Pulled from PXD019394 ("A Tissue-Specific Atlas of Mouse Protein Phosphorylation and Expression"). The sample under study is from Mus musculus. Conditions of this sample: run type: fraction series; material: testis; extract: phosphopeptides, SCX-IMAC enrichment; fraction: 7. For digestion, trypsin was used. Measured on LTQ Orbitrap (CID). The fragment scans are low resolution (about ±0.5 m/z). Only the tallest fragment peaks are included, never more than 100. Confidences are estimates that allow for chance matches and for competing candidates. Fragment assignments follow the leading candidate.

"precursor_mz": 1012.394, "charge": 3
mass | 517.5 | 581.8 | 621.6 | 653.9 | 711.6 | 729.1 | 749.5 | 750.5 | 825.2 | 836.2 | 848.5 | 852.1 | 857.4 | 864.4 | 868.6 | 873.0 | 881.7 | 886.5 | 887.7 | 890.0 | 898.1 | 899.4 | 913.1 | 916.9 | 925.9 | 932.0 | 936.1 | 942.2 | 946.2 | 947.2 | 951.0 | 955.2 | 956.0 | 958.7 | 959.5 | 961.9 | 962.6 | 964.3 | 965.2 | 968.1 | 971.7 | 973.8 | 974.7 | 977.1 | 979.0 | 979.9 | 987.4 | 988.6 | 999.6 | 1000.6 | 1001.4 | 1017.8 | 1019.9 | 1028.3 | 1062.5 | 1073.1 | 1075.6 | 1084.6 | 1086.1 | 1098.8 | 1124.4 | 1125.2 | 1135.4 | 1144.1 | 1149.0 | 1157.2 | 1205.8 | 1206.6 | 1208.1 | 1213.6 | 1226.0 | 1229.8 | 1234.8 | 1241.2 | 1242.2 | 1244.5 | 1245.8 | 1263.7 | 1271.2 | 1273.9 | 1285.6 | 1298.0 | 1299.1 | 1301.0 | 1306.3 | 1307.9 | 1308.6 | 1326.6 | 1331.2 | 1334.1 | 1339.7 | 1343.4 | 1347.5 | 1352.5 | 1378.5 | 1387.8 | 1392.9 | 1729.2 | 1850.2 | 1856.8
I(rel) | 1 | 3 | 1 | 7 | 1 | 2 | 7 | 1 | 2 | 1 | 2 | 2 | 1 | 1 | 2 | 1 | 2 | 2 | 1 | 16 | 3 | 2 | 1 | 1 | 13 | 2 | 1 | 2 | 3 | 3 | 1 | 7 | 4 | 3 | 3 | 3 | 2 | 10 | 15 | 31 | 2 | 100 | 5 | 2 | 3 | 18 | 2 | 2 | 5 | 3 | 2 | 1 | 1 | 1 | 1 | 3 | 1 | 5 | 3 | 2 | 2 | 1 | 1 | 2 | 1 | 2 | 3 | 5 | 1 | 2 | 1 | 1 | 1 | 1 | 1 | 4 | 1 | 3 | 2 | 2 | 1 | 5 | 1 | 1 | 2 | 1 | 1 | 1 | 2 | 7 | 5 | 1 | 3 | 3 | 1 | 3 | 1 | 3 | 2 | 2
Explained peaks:
979.9 prec-H3PO4 3+
964.3 y_25 3+
653.9 y_12 2+
749.5 y_7
1298.0 y_23-H3PO4 2+
1084.6 y_19 2+
999.6 y_9
581.8 y_10 2+
898.1 y_16 2+
1352.5 b_25-H3PO4 2+
1263.7 y_22 2+
1000.6 y_9 isotope
750.5 y_7 isotope
Candidate sequences:
1. SGPTS[+79.9663]DNEEEDDEEDGSYLHPSLFASK - 0.70
2. S[+79.9663]GPTSDNEEEDDEEDGSYLHPSLFASK - 0.15
3. SGPT[+79.9663]SDNEEEDDEEDGSYLHPSLFASK - 0.05
Source protein: Splicing factor, suppressor of white-apricot homolog (Sfswap, Q3USH5); Taxon: Mus musculus